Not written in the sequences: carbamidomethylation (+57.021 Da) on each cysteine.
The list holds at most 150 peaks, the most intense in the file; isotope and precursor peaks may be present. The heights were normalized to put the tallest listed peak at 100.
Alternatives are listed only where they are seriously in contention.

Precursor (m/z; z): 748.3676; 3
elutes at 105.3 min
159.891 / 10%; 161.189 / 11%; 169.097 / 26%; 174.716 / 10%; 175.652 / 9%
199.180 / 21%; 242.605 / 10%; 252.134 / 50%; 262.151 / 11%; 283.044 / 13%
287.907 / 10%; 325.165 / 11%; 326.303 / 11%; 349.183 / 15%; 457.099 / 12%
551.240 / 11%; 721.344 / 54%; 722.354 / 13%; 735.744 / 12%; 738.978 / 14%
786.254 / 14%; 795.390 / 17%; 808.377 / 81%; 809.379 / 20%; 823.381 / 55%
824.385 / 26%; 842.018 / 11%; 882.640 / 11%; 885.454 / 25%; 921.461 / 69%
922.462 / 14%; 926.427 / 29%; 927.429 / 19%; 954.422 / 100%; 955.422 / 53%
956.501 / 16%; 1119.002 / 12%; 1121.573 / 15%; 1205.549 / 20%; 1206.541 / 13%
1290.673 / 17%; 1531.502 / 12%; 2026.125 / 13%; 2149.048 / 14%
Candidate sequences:
* RNANGYFMPATVISGISDSSR	90%
Molecular formula: C95H151N29O32S; Theoretical neutral mass: 2242.0801 Da; Precursor mass error: +0.4 ppm; Matched intensity: 64%; Bonds covered: 9 of 20; Protein match: 2-aminomuconic semialdehyde dehydrogenase (ALDH8A1, A0A671W9X5); Measured neutral mass: 2242.081 Da; Stretches of unproven order: R1-F7, P9-A10, T11-V12, G15-I16, S17-D18, S20-R21
Annotation: y2+ (262.151), y3+ (349.183), y5+ (551.240), y7+ (721.344), y8+ (808.377), y9+ (921.461), y11+ (1121.573), b7+ (823.381), b8+ (954.422), b11-H2O+ (1205.549), a7+ (795.390), a8+ (926.427), int(PA) (169.097), y7+ M+1 (722.354), y8+ M+1 (809.379), b7+ M+1 (824.385), y9+ M+1 (922.462), a8+ M+1 (927.429), b8+ M+1 (955.422)

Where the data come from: The sample comes from Sparus aurata. Sample conditions: material: liver; trial: overcrowding; time: 54 days. Digestion enzyme: trypsin. Spectra from Q Exactive.